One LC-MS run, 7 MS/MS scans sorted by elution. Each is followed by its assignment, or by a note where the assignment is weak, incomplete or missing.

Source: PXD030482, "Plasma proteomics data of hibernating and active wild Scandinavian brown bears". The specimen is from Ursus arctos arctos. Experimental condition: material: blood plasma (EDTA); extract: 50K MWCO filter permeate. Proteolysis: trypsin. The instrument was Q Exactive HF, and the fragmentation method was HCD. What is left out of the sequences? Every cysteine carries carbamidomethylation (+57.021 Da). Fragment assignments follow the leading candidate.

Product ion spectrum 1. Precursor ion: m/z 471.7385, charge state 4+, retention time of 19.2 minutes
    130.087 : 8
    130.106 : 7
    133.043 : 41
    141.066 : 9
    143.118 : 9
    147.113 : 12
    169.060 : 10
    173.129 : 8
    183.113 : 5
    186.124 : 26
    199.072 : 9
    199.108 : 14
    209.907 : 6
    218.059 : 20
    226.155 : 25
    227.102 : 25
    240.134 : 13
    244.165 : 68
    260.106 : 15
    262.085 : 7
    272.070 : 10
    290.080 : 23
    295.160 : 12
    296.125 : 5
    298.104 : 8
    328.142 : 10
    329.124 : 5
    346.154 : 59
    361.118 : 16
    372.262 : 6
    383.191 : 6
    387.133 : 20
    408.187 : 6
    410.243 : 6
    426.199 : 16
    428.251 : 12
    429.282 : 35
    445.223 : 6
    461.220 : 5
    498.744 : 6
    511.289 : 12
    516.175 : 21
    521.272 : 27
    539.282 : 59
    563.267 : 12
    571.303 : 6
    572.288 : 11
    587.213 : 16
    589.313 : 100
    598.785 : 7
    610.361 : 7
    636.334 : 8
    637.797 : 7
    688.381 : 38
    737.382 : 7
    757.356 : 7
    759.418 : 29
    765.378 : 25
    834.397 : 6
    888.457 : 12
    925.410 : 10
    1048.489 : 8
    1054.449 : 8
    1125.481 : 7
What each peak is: y1 +K = 147.113, y2 +P = 244.165, y3 +K = 372.262, y4 +G = 429.282, y5 +C = 589.313, y5(2+) = 295.160, y6 +V = 688.381, y7 +A = 759.418, y8 +E = 888.457, y9 +C = 1048.489, y11(2+) +PE = 637.797, b2 +VT(-18.01) = 183.113, b3 +G = 240.134, b6 +EKL = 610.361, b9(2+) +PEC = 498.744, b10(2+) +E = 563.267, b11(2+) +A = 598.785, y1-NH3 = 130.087, y2-H2O = 226.155, y5-NH3 = 572.288, CGK internal = 346.154, CEA internal = 361.118, PEC internal = 387.133, GEKL internal = 428.251, VCGK internal = 445.223, PECE internal = 516.175, PECEA internal = 587.213, imm(C(cam)) = 133.043
Plausible peptides:
#1 VT(-18.01)GEKLPECEAVCGKPK (confidence 65%)
#2 VTGE(-18.01)KLPECEAVCGKPK (confidence 20%)
The fragments leave the site open.
Measured neutral mass: 1882.925 Da

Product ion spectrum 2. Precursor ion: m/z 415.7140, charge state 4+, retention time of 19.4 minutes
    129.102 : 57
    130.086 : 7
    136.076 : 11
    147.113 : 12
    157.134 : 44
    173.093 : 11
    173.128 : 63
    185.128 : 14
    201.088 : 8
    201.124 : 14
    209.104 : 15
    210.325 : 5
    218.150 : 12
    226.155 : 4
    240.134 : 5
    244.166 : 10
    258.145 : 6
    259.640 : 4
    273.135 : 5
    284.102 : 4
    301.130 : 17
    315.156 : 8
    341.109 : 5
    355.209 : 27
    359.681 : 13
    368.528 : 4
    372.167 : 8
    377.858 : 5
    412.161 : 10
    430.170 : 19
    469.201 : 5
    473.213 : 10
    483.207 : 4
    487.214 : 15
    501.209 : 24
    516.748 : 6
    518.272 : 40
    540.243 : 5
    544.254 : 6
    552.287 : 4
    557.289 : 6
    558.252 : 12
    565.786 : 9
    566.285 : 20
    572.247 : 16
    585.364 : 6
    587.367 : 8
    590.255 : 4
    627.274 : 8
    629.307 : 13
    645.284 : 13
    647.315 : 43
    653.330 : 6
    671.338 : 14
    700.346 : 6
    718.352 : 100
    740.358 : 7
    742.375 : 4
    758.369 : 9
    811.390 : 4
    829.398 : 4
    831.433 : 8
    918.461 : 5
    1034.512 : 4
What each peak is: y1 +K = 147.113, y2 +A = 218.150, y3 +H = 355.209, y4 +Y = 518.272, y4(2+) = 259.640, y5 +E = 647.315, y6 +A = 718.352, y6(2+) = 359.681, y7 +L = 831.433, y8 +S = 918.461, y11(2+) +GGA = 552.287, b2 +AL = 185.128, b5 +KED = 557.289, b7 +GG = 671.338, b8 +A = 742.375, b9 +S = 829.398, b13(2+) = 653.330, y1-H2O = 129.102, y1-NH3 = 130.086, y2-NH3 = 201.124, y5-H2O = 629.307, y5-H2O(2+) = 315.156, y6-H2O = 700.346, b9-H2O = 811.390, a2 = 157.134, AE-CO internal = 173.093, AE internal = 201.088, HA internal = 209.104, KE-H2O internal = 240.134, KE internal = 258.145, YH-CO internal = 273.135, YH internal = 301.130, YHA internal = 372.167, EYH-H2O internal = 412.161, EYH internal = 430.170, AEYH internal = 501.209, imm(Y) = 136.076
Plausible peptides:
#1 ALKEDGGASLAEYHAK (confidence 99%)
Modifications: none
Molecular formula: C72H114N20O25
Mass error: +0.3 ppm
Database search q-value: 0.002
Source protein: Apolipoprotein A-I (APOA1, A0A452S0P0)
Measured neutral mass: 1658.827 Da
Stretches of unproven order: A1-L2, K3-D5

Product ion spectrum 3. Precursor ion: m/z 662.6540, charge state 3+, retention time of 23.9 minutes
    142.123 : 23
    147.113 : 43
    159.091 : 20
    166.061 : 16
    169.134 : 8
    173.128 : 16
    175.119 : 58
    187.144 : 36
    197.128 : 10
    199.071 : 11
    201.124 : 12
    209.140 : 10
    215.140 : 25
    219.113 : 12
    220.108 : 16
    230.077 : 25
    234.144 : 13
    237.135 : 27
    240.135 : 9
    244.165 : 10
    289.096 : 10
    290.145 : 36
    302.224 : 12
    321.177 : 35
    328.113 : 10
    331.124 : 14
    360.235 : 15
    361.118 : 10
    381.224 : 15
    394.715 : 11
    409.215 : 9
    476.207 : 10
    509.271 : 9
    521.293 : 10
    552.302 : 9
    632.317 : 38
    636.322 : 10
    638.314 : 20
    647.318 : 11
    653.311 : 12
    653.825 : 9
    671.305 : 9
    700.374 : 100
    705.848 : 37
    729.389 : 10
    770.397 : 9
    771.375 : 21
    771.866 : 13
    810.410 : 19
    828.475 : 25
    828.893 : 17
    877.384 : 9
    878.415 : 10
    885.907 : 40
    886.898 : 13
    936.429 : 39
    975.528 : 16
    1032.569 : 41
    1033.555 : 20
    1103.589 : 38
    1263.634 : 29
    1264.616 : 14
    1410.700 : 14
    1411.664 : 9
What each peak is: y1 +R = 175.119, y3 +GK = 360.235, y6 +PNE = 700.374, y7 +K = 828.475, y8 +F = 975.528, y9 +G = 1032.569, y10 +A = 1103.589, y10(2+) = 552.302, y11 +C = 1263.634, y11(2+) = 632.317, y12 +F = 1410.700, y12(2+) = 705.848, y13(2+) +M = 771.375, y15(2+) +DN = 885.907, y16(2+) +T = 936.429, b2 +IT = 215.140, y15-NH3(2+) = 877.384, b2-H2O = 197.128, a2 = 187.144, DN internal = 230.077, CAG internal = 289.096, TDN internal = 331.124, DNM internal = 361.118
Plausible peptides:
#1 ITDNMFCAGFKPNEGKR at M+1 (confidence 99%)
Modifications: only the fixed ones
Molecular formula: C85H133N25O26S2
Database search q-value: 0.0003
Source protein: Prothrombin (F2, A0A8M1GH29)
Measured neutral mass: 1984.940 Da (M+1 peak)
Stretches of unproven order: D3-N4, P12-E14, G15-K16

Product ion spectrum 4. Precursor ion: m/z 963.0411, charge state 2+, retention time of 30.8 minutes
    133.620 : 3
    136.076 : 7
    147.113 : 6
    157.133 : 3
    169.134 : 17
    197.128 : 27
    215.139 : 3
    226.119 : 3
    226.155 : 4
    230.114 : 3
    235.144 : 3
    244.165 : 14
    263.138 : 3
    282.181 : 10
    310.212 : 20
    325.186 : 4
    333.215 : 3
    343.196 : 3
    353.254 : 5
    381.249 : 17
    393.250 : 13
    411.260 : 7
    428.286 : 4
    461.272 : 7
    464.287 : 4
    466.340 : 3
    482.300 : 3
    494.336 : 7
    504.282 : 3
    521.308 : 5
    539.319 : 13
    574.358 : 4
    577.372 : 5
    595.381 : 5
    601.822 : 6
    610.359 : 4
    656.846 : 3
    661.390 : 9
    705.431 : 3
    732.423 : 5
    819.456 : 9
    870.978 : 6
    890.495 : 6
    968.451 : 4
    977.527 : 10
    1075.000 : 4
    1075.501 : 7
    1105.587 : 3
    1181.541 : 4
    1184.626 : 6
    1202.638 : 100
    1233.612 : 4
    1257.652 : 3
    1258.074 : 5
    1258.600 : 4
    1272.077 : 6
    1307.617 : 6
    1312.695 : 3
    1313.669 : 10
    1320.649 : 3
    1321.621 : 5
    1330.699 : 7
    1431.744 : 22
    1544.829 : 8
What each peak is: y1 +K = 147.113, y3 +SV = 333.215, y5 +GA = 461.272, y6 +L = 574.358, y7 +S = 661.390, y8 +A = 732.423, y9 +S = 819.456, y10 +A = 890.495, y11 +S = 977.527, y12 +Q = 1105.587, y13 +P = 1202.638, y13(2+) = 601.822, y14 +Q = 1330.699, y15 +T = 1431.744, y16 +L = 1544.829, y18(2+) +PV = 870.978, b3 +ALP = 282.181, b4 +V = 381.249, b5 +L = 494.336, b6 +T = 595.381, y13-H2O = 1184.626, y14-H2O = 1312.695, y14-NH3 = 1313.669, y14-H2O(2+) = 656.846, b6-H2O = 577.372, b7-H2O = 705.431, a2 = 157.133, a4 = 353.254, a5 = 466.340, PV-CO internal = 169.134, PV internal = 197.128, LT internal = 215.139, QP internal = 226.119, TQ internal = 230.114, LPV internal = 310.212, LTQ-H2O internal = 325.186, LTQ internal = 343.196, PVLT internal = 411.260, PVLTQ internal = 539.319
Plausible peptides:
#1 ALPVLTQPQSASASLGASVK (confidence 99%)
Modifications: none
Molecular formula: C84H145N23O28
Mass error: +2.4 ppm
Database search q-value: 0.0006
Measured neutral mass: 1924.068 Da
Stretches of unproven order: A1-L2, G16-A17, S18-V19

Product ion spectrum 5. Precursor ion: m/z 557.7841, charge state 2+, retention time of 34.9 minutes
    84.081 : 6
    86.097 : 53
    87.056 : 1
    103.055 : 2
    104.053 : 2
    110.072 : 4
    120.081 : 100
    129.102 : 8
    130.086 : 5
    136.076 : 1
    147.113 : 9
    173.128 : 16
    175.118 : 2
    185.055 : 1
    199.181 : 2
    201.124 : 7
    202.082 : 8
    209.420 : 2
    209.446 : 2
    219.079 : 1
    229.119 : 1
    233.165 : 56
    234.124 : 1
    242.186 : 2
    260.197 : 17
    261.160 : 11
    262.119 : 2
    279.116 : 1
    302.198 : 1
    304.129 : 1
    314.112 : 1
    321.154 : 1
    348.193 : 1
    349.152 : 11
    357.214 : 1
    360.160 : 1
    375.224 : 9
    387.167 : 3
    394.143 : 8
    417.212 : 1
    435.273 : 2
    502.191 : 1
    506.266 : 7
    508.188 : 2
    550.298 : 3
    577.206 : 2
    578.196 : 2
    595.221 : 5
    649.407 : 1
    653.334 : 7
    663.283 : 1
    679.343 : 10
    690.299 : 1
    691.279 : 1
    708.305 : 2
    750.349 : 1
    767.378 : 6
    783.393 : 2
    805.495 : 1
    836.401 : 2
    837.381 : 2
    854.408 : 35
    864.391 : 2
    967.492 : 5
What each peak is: y1 +K = 147.113, y2 +L = 260.197, y3 +D = 375.224, y4 +M = 506.266, y5 +F = 653.334, y6 +N = 767.378, y7 +S = 854.408, y8 +L = 967.492, b2 +FL = 261.160, b3 +S = 348.193, y1-H2O = 129.102, y1-NH3 = 130.086, y2-H2O = 242.186, y3-H2O = 357.214, y6-NH3 = 750.349, y7-H2O = 836.401, y7-NH3 = 837.381, a2 = 233.165, LS-CO internal = 173.128, LS internal = 201.124, SN internal = 202.082, DL internal = 229.119, NF-CO internal = 234.124, NF internal = 262.119, FM internal = 279.116, SNF internal = 349.152, MDL internal = 360.160, FMD internal = 394.143, NFMD internal = 508.188, imm(K-NH3) = 84.081, imm(L/I) = 86.097, imm(N) = 87.056, imm(M) = 104.053, imm(F) = 120.081
Plausible peptides:
#1 FLSNFMDLK (confidence 99%)
Modifications: none
Molecular formula: C52H79N11O14S
Mass error: +0.7 ppm
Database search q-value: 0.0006
Measured neutral mass: 1113.554 Da
Stretches of unproven order: none

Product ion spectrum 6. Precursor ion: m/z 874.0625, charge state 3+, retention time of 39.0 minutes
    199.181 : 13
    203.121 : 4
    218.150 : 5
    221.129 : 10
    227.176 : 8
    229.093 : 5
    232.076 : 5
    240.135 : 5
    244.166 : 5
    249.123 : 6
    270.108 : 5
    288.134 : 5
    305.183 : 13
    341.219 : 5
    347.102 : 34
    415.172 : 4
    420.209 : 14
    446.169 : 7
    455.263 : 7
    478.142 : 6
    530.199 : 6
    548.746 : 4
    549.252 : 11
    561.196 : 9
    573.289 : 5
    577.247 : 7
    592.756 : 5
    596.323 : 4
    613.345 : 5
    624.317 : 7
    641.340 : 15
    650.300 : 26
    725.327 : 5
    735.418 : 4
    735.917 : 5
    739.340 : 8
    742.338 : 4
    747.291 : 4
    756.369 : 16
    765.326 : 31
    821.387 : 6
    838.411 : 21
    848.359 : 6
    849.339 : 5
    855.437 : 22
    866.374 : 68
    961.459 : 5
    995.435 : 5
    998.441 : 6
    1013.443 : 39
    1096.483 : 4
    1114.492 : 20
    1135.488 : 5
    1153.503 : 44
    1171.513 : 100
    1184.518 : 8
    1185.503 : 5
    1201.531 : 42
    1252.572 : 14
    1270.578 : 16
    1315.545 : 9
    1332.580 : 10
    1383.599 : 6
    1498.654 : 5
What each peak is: y2 +AK = 218.150, y3 +S = 305.183, y4 +D = 420.209, y5 +E = 549.252, y6 +T = 650.300, y7 +D = 765.326, y8 +T = 866.374, y9 +F = 1013.443, y10 +T = 1114.492, y11 +G = 1171.513, y12 +V = 1270.578, b2 +LL = 227.176, b3 +N = 341.219, b4 +N = 455.263, b5 +W = 641.340, b6 +D = 756.369, b7 +V = 855.437, b10 +CAD = 1201.531, y8-H2O = 848.359, y9-H2O = 995.435, y10-H2O = 1096.483, y10-H2O(2+) = 548.746, y11-H2O = 1153.503, y12-H2O = 1252.572, b5-NH3 = 624.317, b6-NH3 = 739.340, b7-NH3 = 838.411, b8-NH3 = 998.441, a2 = 199.181, a5 = 613.345, TF-CO internal = 221.129, NN internal = 229.093, CA internal = 232.076, TF internal = 249.123, CAD internal = 347.102, NNW internal = 415.172, DVCA internal = 446.169, NNWD internal = 530.199
Plausible peptides:
#1 LLNNWDVCADM(+15.99)VGTFTDTEDSAK at M+2 (confidence 90%)
Modifications: oxidation on M11
Molecular formula: C110H168N28O42S2
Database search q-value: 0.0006
Measured neutral mass: 2619.166 Da (M+2 peak)
Stretches of unproven order: C8-D10, A22-K23

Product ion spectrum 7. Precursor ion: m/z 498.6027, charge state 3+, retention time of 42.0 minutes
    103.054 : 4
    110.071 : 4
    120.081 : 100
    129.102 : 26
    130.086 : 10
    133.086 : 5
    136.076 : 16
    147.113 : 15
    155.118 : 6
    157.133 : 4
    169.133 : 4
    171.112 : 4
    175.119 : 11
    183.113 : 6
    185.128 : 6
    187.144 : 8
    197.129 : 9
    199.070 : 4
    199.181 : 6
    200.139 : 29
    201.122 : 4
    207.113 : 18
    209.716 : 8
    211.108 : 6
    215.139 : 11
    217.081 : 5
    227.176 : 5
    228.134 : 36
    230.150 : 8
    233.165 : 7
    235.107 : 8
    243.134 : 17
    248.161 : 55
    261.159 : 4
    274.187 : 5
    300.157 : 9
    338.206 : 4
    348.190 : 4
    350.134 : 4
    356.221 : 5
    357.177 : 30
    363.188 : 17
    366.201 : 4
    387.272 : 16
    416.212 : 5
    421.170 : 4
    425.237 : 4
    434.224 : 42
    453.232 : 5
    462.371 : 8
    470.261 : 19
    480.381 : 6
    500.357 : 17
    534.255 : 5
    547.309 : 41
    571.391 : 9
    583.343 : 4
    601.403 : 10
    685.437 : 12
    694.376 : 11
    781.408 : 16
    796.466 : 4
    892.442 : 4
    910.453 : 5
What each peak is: y1 +K = 147.113, y2 +T = 248.161, y3 +D = 363.188, y4 +A = 434.224, y5 +L = 547.309, y6 +F = 694.376, y7 +S = 781.408, y8 +E = 910.453, b2 +NL = 228.134, b3 +E = 357.177, b4 +L = 470.261, b5 +L = 583.343, y1-H2O = 129.102, y1-NH3 = 130.086, y2-H2O = 230.150, y4-H2O = 416.212, y8-H2O = 892.442, b2-NH3 = 211.108, b4-NH3 = 453.232, a2 = 200.139, LA-CO internal = 157.133, LA internal = 185.128, ES-H2O internal = 199.070, LL-CO internal = 199.181, SF-CO internal = 207.113, LE-CO internal = 215.139, ES internal = 217.081, LL internal = 227.176, FL-CO internal = 233.165, SF internal = 235.107, LE internal = 243.134, FL internal = 261.159, LAD internal = 300.157, LEL-H2O internal = 338.206, SFL internal = 348.190, LEL internal = 356.221, imm(F) = 120.081
Plausible peptides:
#1 NLELLESFLADTK at M+1 (confidence 99%)
Modifications: none
Molecular formula: C67H109N15O23
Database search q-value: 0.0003
Measured neutral mass: 1492.786 Da (M+1 peak)
Stretches of unproven order: N1-L2